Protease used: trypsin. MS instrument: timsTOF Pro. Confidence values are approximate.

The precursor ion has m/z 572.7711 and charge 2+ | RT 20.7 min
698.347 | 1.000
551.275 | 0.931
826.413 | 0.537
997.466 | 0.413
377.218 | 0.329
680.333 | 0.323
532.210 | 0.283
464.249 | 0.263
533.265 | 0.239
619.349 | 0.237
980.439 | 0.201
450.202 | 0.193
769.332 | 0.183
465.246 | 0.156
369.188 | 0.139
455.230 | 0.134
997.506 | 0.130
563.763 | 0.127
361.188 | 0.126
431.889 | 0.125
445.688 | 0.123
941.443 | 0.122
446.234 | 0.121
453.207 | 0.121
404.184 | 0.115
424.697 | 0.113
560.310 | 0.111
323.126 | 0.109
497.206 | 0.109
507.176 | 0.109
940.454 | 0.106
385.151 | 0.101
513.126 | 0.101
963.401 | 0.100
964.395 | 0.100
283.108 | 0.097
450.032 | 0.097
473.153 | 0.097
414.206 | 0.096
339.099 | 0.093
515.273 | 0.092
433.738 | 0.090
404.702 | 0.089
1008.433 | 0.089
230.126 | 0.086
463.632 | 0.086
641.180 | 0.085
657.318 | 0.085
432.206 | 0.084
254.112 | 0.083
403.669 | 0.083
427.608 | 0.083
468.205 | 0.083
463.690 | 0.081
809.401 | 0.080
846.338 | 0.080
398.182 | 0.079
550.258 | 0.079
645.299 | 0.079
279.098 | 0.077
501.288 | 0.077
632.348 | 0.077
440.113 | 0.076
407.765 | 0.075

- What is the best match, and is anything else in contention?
  FGNQFSSTTR, probability 0.99

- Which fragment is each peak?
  {"377.218": "y3", "404.702": "y7-H2O++", "446.234": "y4-H2O", "450.202": "QFSS internal", "464.249": "y4", "533.265": "y5-H2O", "551.275": "y5", "563.763": "parent-H2O++", "680.333": "y6-H2O", "698.347": "y6", "826.413": "y7", "940.454": "y8", "980.439": "y9-NH3", "997.466": "y9"}

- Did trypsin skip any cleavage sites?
  None present.

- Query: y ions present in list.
  y3, y4, y5, y6, y7, y8 and y9.